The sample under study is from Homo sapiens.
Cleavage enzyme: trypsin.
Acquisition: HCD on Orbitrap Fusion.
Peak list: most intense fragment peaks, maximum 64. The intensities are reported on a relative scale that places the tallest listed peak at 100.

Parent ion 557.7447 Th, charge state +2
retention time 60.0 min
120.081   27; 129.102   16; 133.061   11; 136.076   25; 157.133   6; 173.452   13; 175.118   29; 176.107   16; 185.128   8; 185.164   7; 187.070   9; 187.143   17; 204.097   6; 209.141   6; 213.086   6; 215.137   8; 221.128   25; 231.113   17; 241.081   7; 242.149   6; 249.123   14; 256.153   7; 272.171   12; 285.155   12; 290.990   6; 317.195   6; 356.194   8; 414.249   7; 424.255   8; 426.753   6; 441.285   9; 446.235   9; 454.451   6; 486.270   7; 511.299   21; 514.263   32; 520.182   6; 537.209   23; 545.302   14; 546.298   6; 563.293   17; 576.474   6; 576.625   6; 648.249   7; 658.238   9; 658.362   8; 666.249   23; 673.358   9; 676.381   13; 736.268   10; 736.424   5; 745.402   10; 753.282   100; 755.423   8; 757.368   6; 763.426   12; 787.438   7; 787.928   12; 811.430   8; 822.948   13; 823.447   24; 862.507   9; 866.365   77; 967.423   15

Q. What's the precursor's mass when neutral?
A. Take the m/z, subtract 1.00728, multiply what remains by 2, and you get 1113.475 Da.

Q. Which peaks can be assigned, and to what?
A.
175.12	y1
537.21	y4
666.25	y5
753.28	y6
866.37	y7
249.12	b2
520.18	y4-NH3
231.11	b2-H2O
221.13	a2
187.14	int. TI-CO
215.14	int. TI
120.08	F immonium

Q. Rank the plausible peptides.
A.
1) FTISESC[Carbamidomethyl]DR | almost certain

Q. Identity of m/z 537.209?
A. m/z 537.209 is due to y4, that is, the last 4 residues (SCDR), charge 1+.

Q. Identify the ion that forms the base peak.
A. Ion: y6. m/z: 753.282. Corresponds to the last 6 residues (SESCDR), charge 1+.

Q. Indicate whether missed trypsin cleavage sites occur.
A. No, none.